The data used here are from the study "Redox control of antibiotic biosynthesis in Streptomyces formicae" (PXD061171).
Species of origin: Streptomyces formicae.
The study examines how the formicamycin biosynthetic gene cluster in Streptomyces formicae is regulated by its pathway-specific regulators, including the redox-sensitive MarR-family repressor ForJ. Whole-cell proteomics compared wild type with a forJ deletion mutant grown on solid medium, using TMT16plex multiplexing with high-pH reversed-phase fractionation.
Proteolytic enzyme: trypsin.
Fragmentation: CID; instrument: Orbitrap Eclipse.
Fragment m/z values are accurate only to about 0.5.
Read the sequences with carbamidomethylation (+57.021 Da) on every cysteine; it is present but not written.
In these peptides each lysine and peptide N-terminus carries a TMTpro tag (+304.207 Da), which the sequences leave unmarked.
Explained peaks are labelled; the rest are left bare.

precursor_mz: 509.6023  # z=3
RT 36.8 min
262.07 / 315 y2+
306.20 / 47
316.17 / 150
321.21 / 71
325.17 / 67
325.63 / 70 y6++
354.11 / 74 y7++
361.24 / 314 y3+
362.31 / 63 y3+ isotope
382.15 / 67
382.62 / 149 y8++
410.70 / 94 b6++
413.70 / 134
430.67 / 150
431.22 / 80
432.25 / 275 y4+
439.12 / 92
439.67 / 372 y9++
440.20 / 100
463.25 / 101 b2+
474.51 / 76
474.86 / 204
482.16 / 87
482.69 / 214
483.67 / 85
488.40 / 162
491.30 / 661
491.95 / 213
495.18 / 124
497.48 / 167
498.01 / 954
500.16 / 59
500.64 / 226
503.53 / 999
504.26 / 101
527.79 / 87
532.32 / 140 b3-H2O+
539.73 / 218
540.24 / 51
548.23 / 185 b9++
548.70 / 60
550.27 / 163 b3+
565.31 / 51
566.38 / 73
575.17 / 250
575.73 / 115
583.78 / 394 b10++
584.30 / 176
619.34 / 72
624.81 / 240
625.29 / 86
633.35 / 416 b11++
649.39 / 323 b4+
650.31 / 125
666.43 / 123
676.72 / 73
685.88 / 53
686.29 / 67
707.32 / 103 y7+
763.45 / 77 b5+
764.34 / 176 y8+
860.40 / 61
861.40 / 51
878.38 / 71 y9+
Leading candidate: SASVNGGM[+15.9949]AAVSR (near certain)
PTMs: oxidation on M8
Explained intensity: 35%
Cleavages seen: 9 of 12
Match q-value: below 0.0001
Protein match: Uncharacterized protein (KY5_0722c, A0A291Q1W8)
Precursor neutral mass: 1525.785 Da